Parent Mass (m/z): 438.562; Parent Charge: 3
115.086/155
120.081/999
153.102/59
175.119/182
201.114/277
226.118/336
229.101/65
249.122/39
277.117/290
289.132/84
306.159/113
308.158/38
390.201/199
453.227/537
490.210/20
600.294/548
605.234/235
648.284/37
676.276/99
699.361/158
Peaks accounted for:
m/z 175.12: y1+
m/z 306.16: y2+
m/z 453.23: y3+
m/z 600.29: y4+
m/z 699.36: y5+
m/z 277.12: b2+
m/z 390.20: b3+
m/z 289.13: y2-NH3+
m/z 249.12: a2+
m/z 226.12: internal PQ
m/z 120.08: imm(F)
Ranking:
- FELPQVFFMR (almost certain, 99%)
Share of listed intensity explained: 78%
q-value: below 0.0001
Protein match: Ribonucleoside-diphosphate reductase (nrdA, Q88NM8)
Neutral mass: 1312.664 Da

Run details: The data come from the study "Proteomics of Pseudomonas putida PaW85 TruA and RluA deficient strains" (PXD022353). This one is from Pseudomonas putida KT2440. Sample details: strain: PaW85 (KT2440 isogenic); material: whole cells; genotype: wild type; medium: M9 glucose + casamino acids; time: mid-log phase. Protease: trypsin. Acquisition instrument: LTQ Orbitrap XL.